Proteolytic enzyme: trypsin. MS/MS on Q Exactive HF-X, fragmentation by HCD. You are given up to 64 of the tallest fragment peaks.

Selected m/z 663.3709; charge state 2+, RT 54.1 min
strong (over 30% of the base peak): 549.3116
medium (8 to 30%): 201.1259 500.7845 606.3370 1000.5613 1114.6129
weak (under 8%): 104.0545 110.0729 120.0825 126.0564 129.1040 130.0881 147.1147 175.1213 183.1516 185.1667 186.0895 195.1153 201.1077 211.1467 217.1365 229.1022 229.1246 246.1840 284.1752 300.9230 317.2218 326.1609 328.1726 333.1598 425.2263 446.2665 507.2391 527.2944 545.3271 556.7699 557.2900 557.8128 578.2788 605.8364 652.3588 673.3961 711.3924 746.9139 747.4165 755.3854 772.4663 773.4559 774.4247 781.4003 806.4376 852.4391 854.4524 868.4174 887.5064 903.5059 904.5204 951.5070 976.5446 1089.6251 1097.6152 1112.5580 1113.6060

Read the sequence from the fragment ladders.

A precursor at m/z 663.3709 with charge 2+ means a neutral mass of 1324.727 Da.

For the y series, read from the C-terminus and start from water plus a proton (19.018):
y1 147.1147: +128.0969 = K
y2 246.1840: +99.0693 = V
y3 317.2218: +71.0378 = A
y4 446.2665: +129.0447 = E
y ion 673.3961: +227.1296 = a gap that could be A + R, or L/I + N, or Q + V
y ion 772.4663: +99.0702 = V
y ion 903.5059: +131.0396 = M
y ion 1000.5613: +97.0554 = P
y ion 1097.6152: +97.0539 = P
From the final y ion to the full peptide (MH+): 228.12 = a gap that could be D + L/I, or E + V

These steps get as far as [228.12]PPMV[227.1296]EAVK, leaving the gaps open.

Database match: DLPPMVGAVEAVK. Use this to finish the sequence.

228.12 Da is DL, whose residues add up to 228.111.
227.1296 Da is GAV, whose residues add up to 227.127.
Peptide mass: 1324.706 Da (calculated).

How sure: high, 99%
Fragment assignments: y11(2+) (549.31), y10 (1000.56), y10(2+) (500.78), a2 (201.13), y1 (147.11), imm M (104.05), y7 (673.40), internal LP-CO (183.15), y8 (772.47), y11 (1097.62), b8 (781.40), y9 (903.51), y1-H2O (129.10), internal LP (211.15), internal PPMV (425.23), y1-NH3 (130.09), y2 (246.18), y3 (317.22), internal PM (229.10), internal PM-CO (201.11), internal PMV (328.17), y4 (446.27), internal PP (195.12)